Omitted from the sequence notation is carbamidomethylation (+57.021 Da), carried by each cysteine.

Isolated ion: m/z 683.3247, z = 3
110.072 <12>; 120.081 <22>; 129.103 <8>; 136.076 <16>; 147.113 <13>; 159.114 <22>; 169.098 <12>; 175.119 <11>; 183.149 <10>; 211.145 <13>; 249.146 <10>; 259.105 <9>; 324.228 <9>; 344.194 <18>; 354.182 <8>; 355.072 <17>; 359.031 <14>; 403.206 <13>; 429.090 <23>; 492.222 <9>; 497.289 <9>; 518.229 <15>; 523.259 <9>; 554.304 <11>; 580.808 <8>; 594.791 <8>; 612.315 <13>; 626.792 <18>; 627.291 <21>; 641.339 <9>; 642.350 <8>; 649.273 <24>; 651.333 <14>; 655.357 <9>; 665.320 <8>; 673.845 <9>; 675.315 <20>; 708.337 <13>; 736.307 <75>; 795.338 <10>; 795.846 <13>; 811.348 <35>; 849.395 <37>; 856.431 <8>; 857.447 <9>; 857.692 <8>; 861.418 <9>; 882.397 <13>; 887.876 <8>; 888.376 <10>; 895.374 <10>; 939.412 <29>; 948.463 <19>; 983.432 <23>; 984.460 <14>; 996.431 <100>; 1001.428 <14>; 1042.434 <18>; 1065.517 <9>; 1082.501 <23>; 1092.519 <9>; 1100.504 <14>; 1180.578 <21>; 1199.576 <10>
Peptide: MQTHISDTSVVLSMDNNR
ID confidence: 90%
Alternative assignments: none in contention
Molecular formula: C82H138N26O31S2 | Calculated monoisotopic mass: 2046.9463 Da | Explained intensity: 30% | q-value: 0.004 | Measured neutral mass: 2046.952 Da | Termini: one end was not made by the enzyme | Stretches of unproven order: M1-S9
Explained peaks: 175.119 y1, 403.206 y3, 518.229 y4, 649.273 y5, 736.307 y6, 849.395 y7, 948.463 y8, 1001.428 b9, 1100.504 b10, 1199.576 b11, 795.338 b7-H2O, 983.432 b9-H2O, 492.222 b9-H2O 2+, 1082.501 b10-H2O, 110.072 imm(H)

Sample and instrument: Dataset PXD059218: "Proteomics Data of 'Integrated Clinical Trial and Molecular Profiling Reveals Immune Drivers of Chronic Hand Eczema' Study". The biological material was derived from Homo sapiens. The sample: material: skin. Digestion enzyme: trypsin. Acquisition details: instrument Orbitrap Exploris 480, fragmentation HCD.